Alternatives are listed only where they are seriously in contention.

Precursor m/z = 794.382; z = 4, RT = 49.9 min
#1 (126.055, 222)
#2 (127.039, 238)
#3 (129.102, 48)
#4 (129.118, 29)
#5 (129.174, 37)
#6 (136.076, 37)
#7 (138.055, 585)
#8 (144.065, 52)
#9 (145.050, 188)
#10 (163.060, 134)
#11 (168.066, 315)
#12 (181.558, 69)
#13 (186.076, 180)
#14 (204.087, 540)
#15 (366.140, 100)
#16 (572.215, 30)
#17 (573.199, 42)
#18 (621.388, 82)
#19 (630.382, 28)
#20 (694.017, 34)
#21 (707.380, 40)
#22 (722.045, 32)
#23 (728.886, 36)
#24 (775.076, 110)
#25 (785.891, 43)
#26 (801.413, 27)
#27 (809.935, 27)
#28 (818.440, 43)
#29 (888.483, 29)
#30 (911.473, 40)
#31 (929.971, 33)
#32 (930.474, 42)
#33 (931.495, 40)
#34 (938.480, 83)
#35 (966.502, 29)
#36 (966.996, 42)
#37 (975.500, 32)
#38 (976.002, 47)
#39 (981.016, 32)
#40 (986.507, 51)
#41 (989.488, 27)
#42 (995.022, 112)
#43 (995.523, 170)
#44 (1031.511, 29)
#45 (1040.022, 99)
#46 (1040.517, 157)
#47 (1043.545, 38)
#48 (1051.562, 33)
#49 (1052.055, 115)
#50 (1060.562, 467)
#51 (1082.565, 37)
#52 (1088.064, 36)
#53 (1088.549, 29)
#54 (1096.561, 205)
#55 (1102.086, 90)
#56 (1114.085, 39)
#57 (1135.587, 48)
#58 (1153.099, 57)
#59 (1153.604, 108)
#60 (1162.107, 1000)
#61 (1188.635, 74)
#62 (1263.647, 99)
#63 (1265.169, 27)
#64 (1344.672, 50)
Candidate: VGYLDRNLEKN(+1054.37)STKQEIL
Chance of being right: 0.90
Formula: C132H220N28O61; Theoretical neutral mass: 3173.4974 Da; Measured neutral mass: 3173.499 Da; Residues the ladder does not order: V1-L8, E9-K10, N11-T13, Q15-E16
Assignments: [(129.102, "a2"), (136.076, "immonium Y"), (138.055, "HexNAc fragment oxonium"), (144.065, "HexNAc fragment oxonium"), (168.066, "HexNAc-2H2O oxonium"), (186.076, "HexNAc-H2O oxonium"), (204.087, "HexNAc oxonium"), (366.140, "HexHexNAc oxonium"), (630.382, "y5"), (707.380, "Y0+++"), (775.076, "Y1+++"), (801.413, "b14-NH3++"), (809.935, "b14++"), (929.971, "b16-NH3++"), (930.474, "b16-NH3++ M+1"), (931.495, "b8"), (938.480, "b16++"), (986.507, "b17-NH3++"), (995.022, "b17++"), (995.523, "b17++ M+1"), (1162.107, "Y1++"), (1188.635, "b10"), (1263.647, "Y2++"), (1344.672, "Y3++")]

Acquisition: Organism: Homo sapiens. For digestion, chymotrypsin was used. Spectra were recorded on Orbitrap Eclipse using HCD fragmentation.